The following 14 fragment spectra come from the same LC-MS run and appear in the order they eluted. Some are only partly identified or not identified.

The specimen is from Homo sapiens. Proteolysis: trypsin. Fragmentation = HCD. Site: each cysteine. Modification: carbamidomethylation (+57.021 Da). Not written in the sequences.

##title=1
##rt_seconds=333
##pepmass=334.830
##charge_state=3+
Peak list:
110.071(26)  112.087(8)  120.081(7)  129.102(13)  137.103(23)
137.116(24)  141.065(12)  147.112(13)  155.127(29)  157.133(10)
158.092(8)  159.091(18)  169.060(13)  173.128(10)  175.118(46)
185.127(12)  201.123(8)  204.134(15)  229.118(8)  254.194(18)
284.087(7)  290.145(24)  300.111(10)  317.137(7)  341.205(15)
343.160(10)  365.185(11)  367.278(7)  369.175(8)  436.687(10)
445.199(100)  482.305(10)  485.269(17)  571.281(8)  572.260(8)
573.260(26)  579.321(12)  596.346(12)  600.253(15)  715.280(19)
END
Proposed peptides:
  LCRGPEDR (99%)
Explained intensity: 35%
Backbone bonds with an ion: 5 of 7
Source protein: Serine/threonine-protein kinase LATS1 (LATS1, O95835)
Protein's organism: Homo sapiens
Marked peaks:
ion	m/z
imm R-NH3	112.087
y1-NH3	158.092
y1	175.118
y2	290.145
y6++	365.185
y7-NH3++	436.687
y7++	445.199
y5	573.260

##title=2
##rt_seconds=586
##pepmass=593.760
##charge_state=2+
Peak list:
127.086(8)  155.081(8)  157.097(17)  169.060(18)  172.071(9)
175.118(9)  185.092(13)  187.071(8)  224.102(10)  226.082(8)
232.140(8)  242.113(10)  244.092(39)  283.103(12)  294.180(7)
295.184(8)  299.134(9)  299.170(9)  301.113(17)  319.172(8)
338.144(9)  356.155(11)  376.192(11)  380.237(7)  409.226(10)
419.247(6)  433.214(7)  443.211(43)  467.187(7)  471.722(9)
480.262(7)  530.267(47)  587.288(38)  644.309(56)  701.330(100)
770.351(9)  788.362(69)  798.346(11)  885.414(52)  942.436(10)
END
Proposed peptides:
  [+43.0058]-SGGGPSGGGPGGSGR (99%)
Explained intensity: 76%
Backbone bonds with an ion: 12 of 14
Source protein: Glycogen synthase kinase-3 alpha (GSK3A, P49840)
Protein's organism: Homo sapiens
Marked peaks:
ion	m/z
int GP-CO	127.086
int GP	155.081
int PS-CO	157.097
int GGG	172.071
y1	175.118
int PS	185.092
int GPS-H2O	224.102
y2	232.140
int GPS	242.113
int GGPS	299.134
y3	319.172
int PSGGG	356.155
y4	376.192
y5	433.214
y11++	443.211
y12++	471.722
y6	530.267
y7	587.288
y8	644.309
y9	701.330
y10-H2O	770.351
y10	788.362
y11	885.414
y12	942.436

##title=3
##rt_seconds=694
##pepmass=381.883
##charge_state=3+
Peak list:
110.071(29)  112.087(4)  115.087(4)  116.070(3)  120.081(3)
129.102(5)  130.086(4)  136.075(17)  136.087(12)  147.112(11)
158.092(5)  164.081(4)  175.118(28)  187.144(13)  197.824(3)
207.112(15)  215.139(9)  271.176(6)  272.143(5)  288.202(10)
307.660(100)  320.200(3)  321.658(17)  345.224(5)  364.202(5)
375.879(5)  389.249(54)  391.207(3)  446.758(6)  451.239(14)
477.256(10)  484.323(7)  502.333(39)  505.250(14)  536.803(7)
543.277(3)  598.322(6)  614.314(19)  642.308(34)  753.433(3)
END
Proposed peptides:
  AYRGGHLTIR (99%)
Explained intensity: 66%
Backbone bonds with an ion: 7 of 9
Source protein: Small ribosomal subunit protein bS16m (MRPS16, Q9Y3D3)
Protein's organism: Homo sapiens
Marked peaks:
ion	m/z
imm H	110.071
imm R-NH3	112.087
imm Y	136.075
y1-NH3	158.092
y1	175.118
int LT-CO	187.144
a2	207.112
int LT	215.139
y2-NH3	271.176
y2	288.202
y5++	320.200
b6++	321.658
p-H2O+++	375.879
y3	389.249
b3	391.207
y8-NH3++	446.758
a5	477.256
y4-H2O	484.323
y4	502.333
b5	505.250
y9++	536.803
a6	614.314
b6	642.308
y7	753.433

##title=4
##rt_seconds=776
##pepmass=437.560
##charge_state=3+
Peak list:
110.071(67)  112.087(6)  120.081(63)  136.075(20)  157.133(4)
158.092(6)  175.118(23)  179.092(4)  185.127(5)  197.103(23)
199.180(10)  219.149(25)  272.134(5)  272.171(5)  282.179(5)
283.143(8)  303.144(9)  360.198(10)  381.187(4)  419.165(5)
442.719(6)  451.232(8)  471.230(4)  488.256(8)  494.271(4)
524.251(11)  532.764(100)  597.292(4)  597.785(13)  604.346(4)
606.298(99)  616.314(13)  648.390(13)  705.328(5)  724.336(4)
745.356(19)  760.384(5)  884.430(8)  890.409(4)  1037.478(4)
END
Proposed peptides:
  VFYREGAQANR (90%)
Explained intensity: 70%
Backbone bonds with an ion: 8 of 10
Source protein: Methylcrotonoyl-CoA carboxylase subunit alpha, mitochondrial (MCCC1, Q96RQ3)
Protein's organism: Homo sapiens
Marked peaks:
ion	m/z
imm R-NH3	112.087
imm F	120.081
imm Y	136.075
y1-NH3	158.092
y1	175.118
a2	219.149
y2-NH3	272.134
y3	360.198
y8-NH3++	442.719
y8++	451.232
y4-NH3	471.230
y4	488.256
y9-NH3++	524.251
y9++	532.764
y10-H2O++	597.292
y10-NH3++	597.785
y10++	606.298
y6	616.314
y7	745.356
y8-NH3	884.430

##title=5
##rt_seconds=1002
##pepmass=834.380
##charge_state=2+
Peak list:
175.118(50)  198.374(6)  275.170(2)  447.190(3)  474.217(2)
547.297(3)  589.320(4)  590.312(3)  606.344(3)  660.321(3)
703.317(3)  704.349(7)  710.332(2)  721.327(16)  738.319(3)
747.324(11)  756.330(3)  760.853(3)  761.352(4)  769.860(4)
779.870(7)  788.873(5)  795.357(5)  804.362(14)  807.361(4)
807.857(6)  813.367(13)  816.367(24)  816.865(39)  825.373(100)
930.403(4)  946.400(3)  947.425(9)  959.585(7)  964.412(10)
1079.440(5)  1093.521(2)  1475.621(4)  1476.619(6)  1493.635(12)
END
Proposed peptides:
  ERFRDQDLASCDR (90%)
Explained intensity: 63%
Backbone bonds with an ion: 5 of 12
Source protein: Putative RNA-binding protein Luc7-like 2 (LUC7L2, Q9Y383)
Protein's organism: Homo sapiens
Marked peaks:
ion	m/z
y1	175.118
b7++	474.217
b4	589.320
y6-H2O	703.317
b5	704.349
y6	721.327
b12-H2O++	738.319
b12++	747.324
y12-H2O++	760.853
y12-NH3++	761.352
y12++	769.860
p-H2O++	825.373
b7-NH3	930.403
y8-H2O	946.400
b7	947.425
y8	964.412
y9	1079.440
b12-H2O	1475.621
b12-NH3	1476.619
b12	1493.635

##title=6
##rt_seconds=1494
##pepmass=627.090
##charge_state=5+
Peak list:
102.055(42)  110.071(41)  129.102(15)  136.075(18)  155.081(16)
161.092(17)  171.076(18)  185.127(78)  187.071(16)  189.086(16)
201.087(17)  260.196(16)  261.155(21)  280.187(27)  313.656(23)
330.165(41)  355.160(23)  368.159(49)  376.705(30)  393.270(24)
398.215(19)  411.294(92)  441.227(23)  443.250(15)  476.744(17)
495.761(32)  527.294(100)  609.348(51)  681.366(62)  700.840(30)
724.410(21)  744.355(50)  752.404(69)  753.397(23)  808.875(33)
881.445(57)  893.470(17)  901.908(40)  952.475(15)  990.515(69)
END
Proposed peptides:
  ARVAEPGAEATSSTGEESGSEHPPAVPMHNK via the M+1 peak (90%)
Explained intensity: 69%
Backbone bonds with an ion: 14 of 30
Source protein: Ribosomal RNA processing protein 1 homolog B (RRP1B, Q14684)
Protein's organism: Homo sapiens
Marked peaks:
ion	m/z
imm E	102.055
imm H	110.071
y1-H2O	129.102
int PG	155.081
int TS-CO	161.092
int TS-H2O	171.076
int GE	187.071
int TS	189.086
int AE	201.087
y2	261.155
y5++	313.656
int AEPG	355.160
b8++	376.705
y3	398.215
b9++	441.227
b10++	476.744
y9++	495.761
b5	527.294
b7	681.366
y13++	700.840
a8	724.410
y14++	744.355
b8	752.404
y15++	808.875
b9	881.445
y8	893.470
y17++	901.908
b10	952.475
y9	990.515

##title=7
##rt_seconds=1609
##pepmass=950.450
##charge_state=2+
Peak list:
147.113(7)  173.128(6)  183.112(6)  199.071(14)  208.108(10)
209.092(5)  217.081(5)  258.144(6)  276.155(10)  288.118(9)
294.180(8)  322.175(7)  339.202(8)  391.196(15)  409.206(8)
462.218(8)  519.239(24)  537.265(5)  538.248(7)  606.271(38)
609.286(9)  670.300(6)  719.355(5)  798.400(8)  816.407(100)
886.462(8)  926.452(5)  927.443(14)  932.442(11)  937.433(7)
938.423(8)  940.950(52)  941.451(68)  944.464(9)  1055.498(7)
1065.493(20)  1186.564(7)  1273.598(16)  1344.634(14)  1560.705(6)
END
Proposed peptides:
  QPLSEASNQQPLSGGEEK via the M+1 peak (90%)
Explained intensity: 90%
Backbone bonds with an ion: 12 of 17
Source protein: Anillin (ANLN, Q9NQW6)
Protein's organism: Homo sapiens
Marked peaks:
ion	m/z
y1	147.113
int SE-H2O	199.071
b2-H2O	208.108
b2-NH3	209.092
int SE	217.081
y2-H2O	258.144
y2	276.155
int SEA	288.118
b3-NH3	322.175
b3	339.202
b4-NH3	409.206
y4	462.218
y5	519.239
b5-H2O	537.265
b5-NH3	538.248
y6	606.271
b6-NH3	609.286
y7	719.355
y8-H2O	798.400
y8	816.407
y9-H2O	926.452
y9-NH3	927.443
b9-H2O	937.433
b9-NH3	938.423
p-H2O++	940.950
p-H2O++ M+1	941.451
y9	944.464
y10-NH3	1055.498
b10-H2O	1065.493
y11	1186.564
y12	1273.598
y13	1344.634
y15	1560.705

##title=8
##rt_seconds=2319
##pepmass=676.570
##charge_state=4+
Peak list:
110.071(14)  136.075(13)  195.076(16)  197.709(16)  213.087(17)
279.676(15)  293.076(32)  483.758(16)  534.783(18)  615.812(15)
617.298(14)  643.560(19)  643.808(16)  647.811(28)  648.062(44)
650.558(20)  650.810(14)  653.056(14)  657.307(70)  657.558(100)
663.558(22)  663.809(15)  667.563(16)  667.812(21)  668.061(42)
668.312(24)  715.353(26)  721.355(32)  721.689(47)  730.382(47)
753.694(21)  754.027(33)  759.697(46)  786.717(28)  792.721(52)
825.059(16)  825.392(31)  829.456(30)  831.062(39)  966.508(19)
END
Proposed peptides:
  N[+0.9840]PDVDTSFLPDRDREEEENRLR (85%)
  something else (15%)
Explained intensity: 31%
Backbone bonds with an ion: 7 of 21
Marked peaks:
ion	m/z
b2-H2O	195.076
b2	213.087
y4++	279.676
y9++	615.812
y21++++	647.811
y21++++ M+1	648.062
y17+++	721.355
y17+++ M+1	721.689
y18+++	759.697
y19+++	792.721
y20+++	831.062

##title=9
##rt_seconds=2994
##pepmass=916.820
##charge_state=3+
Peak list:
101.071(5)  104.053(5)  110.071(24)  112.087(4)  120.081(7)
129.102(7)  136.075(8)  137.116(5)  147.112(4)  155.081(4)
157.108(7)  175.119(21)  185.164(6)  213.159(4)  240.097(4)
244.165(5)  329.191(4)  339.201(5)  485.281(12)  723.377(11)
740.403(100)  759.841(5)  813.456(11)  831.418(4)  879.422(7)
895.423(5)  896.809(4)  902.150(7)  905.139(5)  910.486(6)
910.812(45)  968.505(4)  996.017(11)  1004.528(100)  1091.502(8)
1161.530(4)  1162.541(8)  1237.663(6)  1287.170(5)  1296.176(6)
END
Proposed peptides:
  RNAAVIDPLQFHMGVERPGVTNVAR via the M+1 peak (60%)
  something else (40%)
Marked peaks:
ion	m/z
imm Q	101.071
imm M	104.053
imm H	110.071
imm R-NH3	112.087
imm F	120.081
int PG	155.081
y1-H2O	157.108
y1	175.119
int VI-CO	185.164
int VI	213.159
int PLQ	339.201
y9++	485.281
b7-NH3	723.377
b7	740.403
y8	813.456
p-H2O+++	910.486
p-NH3+++	910.812
y18-NH3++	996.017
y18++	1004.528
y12-NH3	1237.663
b24++	1287.170
y24++	1296.176

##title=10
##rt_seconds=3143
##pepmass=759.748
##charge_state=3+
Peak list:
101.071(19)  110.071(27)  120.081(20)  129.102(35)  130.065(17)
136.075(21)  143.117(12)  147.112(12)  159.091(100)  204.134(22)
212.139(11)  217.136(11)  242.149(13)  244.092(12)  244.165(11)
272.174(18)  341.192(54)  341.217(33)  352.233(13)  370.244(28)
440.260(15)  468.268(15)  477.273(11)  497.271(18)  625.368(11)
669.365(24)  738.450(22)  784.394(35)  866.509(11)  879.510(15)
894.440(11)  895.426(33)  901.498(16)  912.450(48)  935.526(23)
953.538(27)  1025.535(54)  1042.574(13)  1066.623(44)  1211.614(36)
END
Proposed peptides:
  KLQPASLQSLWLQDTQVHGK (99%)
Explained intensity: 80%
Backbone bonds with an ion: 14 of 19
Source protein: Endonuclease 8-like 2 (NEIL2, Q969S2)
Protein's organism: Homo sapiens
Marked peaks:
ion	m/z
imm Q	101.071
imm H	110.071
y1-H2O	129.102
y1	147.112
imm W	159.091
y2	204.134
int LQ	242.149
int QD	244.092
y3	341.192
b3-H2O	352.233
b3	370.244
y4	440.260
b9-H2O++	468.268
b9++	477.273
int PASLQ	497.271
b6	625.368
y6	669.365
b7	738.450
y7	784.394
b8	866.509
y8-H2O	894.440
y8-NH3	895.426
y8	912.450
b9-H2O	935.526
b9	953.538
y9	1025.535
b10	1066.623
y10	1211.614

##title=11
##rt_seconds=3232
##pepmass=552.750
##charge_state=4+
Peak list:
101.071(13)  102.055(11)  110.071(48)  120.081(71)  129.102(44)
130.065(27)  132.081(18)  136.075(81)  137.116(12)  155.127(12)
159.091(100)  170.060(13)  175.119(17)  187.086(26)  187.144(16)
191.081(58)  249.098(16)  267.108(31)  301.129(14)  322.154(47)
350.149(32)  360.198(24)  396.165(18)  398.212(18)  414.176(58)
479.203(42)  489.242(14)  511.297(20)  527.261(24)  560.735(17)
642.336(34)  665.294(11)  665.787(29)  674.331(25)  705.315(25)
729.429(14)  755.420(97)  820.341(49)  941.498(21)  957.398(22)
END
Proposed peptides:
  EHFIFWQ[+0.9840]VYHDSEEGQR (50%)
  EHFIFWQVYHDSEEGQR via the M+1 peak (50%)
A deamidated peptide is hard to tell from a heavier isotope of the unmodified one.
Source protein: UBX domain-containing protein 7 (UBXN7, O94888)
Protein's organism: Homo sapiens
Marked peaks under the best match:
ion	m/z
imm Q	101.071
a1	102.055
imm H	110.071
imm F	120.081
imm Y	136.075
imm W	159.091
y1	175.119
b2-H2O	249.098
b2	267.108
y5-NH3++	301.129
y3	360.198
b3-H2O	396.165
b3	414.176
y8++	479.203
y4	489.242
b4	527.261
y9++	560.735
y11-H2O++	665.787
b5	674.331
y6	705.315
y7	820.341
y8	957.398

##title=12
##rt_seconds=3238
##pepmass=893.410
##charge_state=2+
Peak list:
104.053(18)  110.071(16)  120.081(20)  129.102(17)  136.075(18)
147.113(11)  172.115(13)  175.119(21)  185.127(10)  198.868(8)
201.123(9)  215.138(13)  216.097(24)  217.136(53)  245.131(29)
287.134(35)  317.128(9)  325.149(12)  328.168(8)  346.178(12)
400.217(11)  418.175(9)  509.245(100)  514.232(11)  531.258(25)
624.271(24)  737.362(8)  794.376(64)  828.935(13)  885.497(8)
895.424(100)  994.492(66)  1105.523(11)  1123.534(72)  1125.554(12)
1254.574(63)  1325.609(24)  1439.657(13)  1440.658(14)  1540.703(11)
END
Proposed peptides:
  MLTNAMEVTGLDGNYR via the M+1 peak (90%)
Explained intensity: 86%
Backbone bonds with an ion: 12 of 15
Source protein: Serine/threonine-protein kinase mTOR (MTOR, P42345)
Protein's organism: Homo sapiens
Marked peaks:
ion	m/z
imm M	104.053
imm Y	136.075
y1	175.119
int VT	201.123
int LT	215.138
int TN	216.097
a2	217.136
b2	245.131
int TNA	287.134
int NAM	317.128
b3-H2O	328.168
b3	346.178
int LTNA	400.217
int TNAM	418.175
y4	509.245
b5-NH3	514.232
b5	531.258
y5	624.271
y6	737.362
y7	794.376
y8	895.424
y9	994.492
y10-H2O	1105.523
y10	1123.534
y11	1254.574
y12	1325.609
y13	1439.657
y13 M+1	1440.658
y14	1540.703

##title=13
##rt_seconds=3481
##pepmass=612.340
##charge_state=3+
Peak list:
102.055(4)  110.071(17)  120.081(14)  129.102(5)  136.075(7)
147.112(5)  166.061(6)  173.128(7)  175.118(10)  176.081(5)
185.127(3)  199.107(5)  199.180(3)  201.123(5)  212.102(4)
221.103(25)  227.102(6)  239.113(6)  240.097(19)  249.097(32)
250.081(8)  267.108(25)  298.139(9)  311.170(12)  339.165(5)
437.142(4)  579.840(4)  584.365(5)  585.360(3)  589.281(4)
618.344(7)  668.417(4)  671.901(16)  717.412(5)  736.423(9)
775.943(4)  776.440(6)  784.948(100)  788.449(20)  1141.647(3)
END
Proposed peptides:
  EHPEALSCLLLQLRR (90%)
Explained intensity: 63%
Backbone bonds with an ion: 5 of 14
Source protein: Integrator complex subunit 3 (INTS3, Q68E01)
Protein's organism: Homo sapiens
Marked peaks:
ion	m/z
a1	102.055
imm H	110.071
int LS-CO	173.128
y1	175.118
int AL	185.127
int PE-CO	199.107
int LS	201.123
int PE	227.102
a2	239.113
b2-H2O	249.097
b2	267.108
int PEA	298.139
b6++	339.165
y9++	579.840
y5-NH3	668.417
y11++	671.901
y12++	736.423
y13-H2O++	775.943
y13-NH3++	776.440
y13++	784.948
y9-NH3	1141.647

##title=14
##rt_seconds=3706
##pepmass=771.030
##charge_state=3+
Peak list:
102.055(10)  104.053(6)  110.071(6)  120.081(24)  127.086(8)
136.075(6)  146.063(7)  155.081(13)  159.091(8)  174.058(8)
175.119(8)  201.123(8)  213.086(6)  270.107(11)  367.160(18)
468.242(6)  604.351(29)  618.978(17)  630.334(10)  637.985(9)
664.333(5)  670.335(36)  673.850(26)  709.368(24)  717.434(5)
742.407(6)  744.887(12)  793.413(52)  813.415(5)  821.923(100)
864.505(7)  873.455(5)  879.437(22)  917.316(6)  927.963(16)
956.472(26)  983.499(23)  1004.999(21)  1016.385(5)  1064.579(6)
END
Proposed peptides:
  [+42.0106]-MEPGPDGPAASGPAAIREGWFR (99%)
Explained intensity: 78%
Backbone bonds with an ion: 12 of 21
Source protein: Spermidine synthase (SRM, P19623)
Protein's organism: Homo sapiens
Marked peaks:
ion	m/z
imm E	102.055
imm M	104.053
imm F	120.081
int PG-CO	127.086
a1	146.063
int PG	155.081
imm W	159.091
b1	174.058
y1	175.119
int PD	213.086
int GPD	270.107
int PGPD	367.160
y11++	630.334
y19+++	637.985
y20+++	670.335
y12++	673.850
y13++	709.368
y14++	744.887
y15++	793.413
y16-NH3++	813.415
y16++	821.923
y17++	879.437
y18++	927.963
y19++	956.472
y20++	1004.999